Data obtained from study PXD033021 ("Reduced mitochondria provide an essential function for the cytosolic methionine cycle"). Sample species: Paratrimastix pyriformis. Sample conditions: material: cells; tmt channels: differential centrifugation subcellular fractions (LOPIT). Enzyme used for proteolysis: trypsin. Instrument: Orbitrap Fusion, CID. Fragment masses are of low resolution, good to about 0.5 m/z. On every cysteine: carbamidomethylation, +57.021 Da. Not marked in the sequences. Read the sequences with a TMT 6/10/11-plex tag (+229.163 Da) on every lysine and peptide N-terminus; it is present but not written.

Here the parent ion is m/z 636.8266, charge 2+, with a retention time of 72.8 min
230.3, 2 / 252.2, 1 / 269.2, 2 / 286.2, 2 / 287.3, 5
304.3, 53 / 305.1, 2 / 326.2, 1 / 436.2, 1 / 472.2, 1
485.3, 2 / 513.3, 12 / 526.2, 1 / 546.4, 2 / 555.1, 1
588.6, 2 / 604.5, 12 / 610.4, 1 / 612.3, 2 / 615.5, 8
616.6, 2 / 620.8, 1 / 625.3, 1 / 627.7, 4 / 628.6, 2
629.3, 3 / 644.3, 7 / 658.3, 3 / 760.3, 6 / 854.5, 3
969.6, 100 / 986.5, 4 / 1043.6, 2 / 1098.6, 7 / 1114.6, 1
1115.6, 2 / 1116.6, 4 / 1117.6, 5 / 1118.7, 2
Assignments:
286.2 y2-H2O
287.3 b1
304.3 y2
513.3 b3
627.7 precursor-H2O(2+)
629.3 y5
644.3 b4
760.3 y6
854.5 b6
969.6 b7
986.5 y8
1098.6 b8
Proposed peptide: GPEMPLDER [near certain, 99%]
Mods: only the fixed ones | Formula: C51[13C]4H90N13[15N]O18S | Mass error: +0.3 ppm | Matched intensity: 76% | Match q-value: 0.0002 | Protein match: E3 ubiquitin-protein ligase (PAPYR_5673, A0ABQ8UGX6) | Residues: 5668-5676 | Taxon: Paratrimastix pyriformis | Neutral mass: 1271.639 Da